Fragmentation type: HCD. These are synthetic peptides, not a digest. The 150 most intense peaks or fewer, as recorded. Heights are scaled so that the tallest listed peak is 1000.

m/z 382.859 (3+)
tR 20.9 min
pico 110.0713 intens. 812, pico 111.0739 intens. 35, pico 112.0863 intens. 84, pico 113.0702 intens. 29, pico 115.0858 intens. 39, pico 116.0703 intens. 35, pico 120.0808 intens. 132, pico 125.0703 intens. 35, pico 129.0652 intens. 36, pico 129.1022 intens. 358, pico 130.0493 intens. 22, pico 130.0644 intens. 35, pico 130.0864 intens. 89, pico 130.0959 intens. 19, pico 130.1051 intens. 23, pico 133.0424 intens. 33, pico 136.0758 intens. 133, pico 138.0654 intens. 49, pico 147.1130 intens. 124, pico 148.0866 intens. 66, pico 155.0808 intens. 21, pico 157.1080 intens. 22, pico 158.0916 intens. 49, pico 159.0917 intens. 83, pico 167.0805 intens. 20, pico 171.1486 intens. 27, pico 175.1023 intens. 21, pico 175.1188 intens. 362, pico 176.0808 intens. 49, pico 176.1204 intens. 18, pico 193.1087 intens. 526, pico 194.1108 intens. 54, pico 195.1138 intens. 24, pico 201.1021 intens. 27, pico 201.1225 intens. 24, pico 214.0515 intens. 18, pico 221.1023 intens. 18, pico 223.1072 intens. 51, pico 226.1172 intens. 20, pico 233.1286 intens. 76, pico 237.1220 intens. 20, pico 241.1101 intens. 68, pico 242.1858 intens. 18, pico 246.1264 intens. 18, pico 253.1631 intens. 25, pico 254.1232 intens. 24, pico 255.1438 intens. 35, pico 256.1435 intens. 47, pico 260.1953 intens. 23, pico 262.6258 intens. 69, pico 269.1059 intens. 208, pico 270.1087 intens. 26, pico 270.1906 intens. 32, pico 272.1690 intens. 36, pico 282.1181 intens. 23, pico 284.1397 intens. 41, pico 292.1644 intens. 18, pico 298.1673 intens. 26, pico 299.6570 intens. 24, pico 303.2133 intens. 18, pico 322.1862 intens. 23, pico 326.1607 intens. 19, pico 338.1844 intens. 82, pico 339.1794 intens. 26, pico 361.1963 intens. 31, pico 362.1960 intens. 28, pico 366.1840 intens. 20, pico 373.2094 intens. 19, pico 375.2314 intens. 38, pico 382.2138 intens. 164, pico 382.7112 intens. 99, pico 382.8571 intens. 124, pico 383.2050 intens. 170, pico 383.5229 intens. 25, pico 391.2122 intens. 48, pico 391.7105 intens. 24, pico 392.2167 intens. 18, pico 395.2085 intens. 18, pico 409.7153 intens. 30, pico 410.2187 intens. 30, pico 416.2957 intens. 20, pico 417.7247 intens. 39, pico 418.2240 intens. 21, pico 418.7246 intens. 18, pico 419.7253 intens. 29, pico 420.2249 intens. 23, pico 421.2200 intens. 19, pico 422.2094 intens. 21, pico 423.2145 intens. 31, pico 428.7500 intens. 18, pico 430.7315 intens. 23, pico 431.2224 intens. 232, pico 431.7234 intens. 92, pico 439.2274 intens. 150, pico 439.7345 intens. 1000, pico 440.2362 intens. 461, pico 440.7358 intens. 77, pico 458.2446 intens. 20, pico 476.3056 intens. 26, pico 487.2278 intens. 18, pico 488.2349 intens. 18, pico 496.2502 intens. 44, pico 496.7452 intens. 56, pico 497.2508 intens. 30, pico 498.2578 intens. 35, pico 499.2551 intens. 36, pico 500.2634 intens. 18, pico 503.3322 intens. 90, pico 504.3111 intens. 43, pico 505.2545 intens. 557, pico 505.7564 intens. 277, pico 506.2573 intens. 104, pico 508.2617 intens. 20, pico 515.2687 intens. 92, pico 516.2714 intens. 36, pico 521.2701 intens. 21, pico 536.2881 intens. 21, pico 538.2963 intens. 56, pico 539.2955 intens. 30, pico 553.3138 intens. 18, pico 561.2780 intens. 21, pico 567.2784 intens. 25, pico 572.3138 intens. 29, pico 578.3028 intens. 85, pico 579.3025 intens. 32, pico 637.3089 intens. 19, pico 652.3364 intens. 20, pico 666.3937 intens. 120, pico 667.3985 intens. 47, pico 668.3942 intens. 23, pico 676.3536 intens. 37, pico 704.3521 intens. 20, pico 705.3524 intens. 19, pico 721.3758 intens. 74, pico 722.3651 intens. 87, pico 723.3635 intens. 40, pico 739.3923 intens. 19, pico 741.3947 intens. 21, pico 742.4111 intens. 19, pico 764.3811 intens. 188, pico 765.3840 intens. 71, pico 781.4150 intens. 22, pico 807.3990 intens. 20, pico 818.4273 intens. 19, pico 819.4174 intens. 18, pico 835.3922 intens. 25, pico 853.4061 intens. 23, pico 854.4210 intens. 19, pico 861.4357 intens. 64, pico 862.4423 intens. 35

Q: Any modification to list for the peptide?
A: No.

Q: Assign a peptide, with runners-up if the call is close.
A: HMPWRTYR, secure

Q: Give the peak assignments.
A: 439.73 -> y6^2, 110.07 -> Imm-H, 505.25 -> y7^2, 440.24 -> int(PWR), 175.12 -> y1, 505.76 -> y7^2 isotope, 431.22 -> y6-NH3^2, 269.11 -> b2, 764.38 -> y5-NH3, 439.23 -> y3, 136.08 -> Imm-Y, 382.86 -> precursor^3, 506.26 -> y7^2 2nd isotope, 431.72 -> y6-NH3^2 isotope, 578.30 -> y4-NH3, 112.09 -> Imm-R-NH3, 159.09 -> Imm-W, 338.18 -> y2, 765.38 -> y5-NH3 isotope, 241.11 -> a2, 861.44 -> y6-NH3, 496.75 -> y7-NH3^2, 158.09 -> y1-NH3, 391.21 -> y5^2, 256.14 -> int(PW-CO), 496.25 -> y7-H2O^2, 284.14 -> int(PW), 111.07 -> Imm-H isotope, 862.44 -> y6-NH3 isotope, 579.30 -> y4-NH3 isotope, 497.25 -> y7-NH3^2 isotope, 298.17 -> y4^2, 270.11 -> b2 isotope, 391.71 -> y5^2 isotope, 430.73 -> y6-H2O^2, 781.42 -> y5, 157.11 -> y1-H2O, 422.21 -> y3-NH3, 704.35 -> int(PWRTY), 421.22 -> y3-H2O, 176.12 -> y1 isotope

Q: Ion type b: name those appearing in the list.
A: b2.